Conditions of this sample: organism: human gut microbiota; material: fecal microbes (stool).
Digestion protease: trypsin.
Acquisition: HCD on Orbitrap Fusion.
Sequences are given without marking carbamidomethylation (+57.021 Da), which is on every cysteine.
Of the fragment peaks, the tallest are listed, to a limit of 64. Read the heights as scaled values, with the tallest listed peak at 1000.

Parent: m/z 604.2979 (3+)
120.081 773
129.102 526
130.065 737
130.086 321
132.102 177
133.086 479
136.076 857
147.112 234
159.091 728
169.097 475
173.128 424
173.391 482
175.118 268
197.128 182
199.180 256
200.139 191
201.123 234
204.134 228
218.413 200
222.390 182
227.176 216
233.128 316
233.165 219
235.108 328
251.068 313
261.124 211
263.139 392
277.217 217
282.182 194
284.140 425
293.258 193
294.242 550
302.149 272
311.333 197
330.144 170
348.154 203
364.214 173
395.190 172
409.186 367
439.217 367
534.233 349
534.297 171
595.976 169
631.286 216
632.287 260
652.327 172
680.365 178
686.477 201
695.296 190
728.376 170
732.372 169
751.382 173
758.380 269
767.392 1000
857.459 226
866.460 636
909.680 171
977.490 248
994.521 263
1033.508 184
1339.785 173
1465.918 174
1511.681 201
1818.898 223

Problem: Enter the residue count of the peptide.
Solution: A total of 14 residues.

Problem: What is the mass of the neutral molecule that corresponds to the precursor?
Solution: 1809.872 Da, the result of (m/z minus 1.00728) times 3.

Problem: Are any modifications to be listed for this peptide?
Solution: No reportable modification.

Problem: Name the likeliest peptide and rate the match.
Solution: PYSWPWQVSLQYEK (0.99)

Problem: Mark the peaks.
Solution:
129.102 → y1-H2O
130.086 → y1-NH3
136.076 → Imm-Y
147.112 → y1
159.091 → Imm-W
233.128 → a2
261.124 → b2
284.140 → y4++
330.144 → b3-H2O
348.154 → b3
439.217 → y3
534.233 → b4
631.286 → b5
680.365 → y5
732.372 → y11++
767.392 → y6
866.460 → y7
977.490 → y8-NH3
994.521 → y8

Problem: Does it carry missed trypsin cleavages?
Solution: Zero missed sites.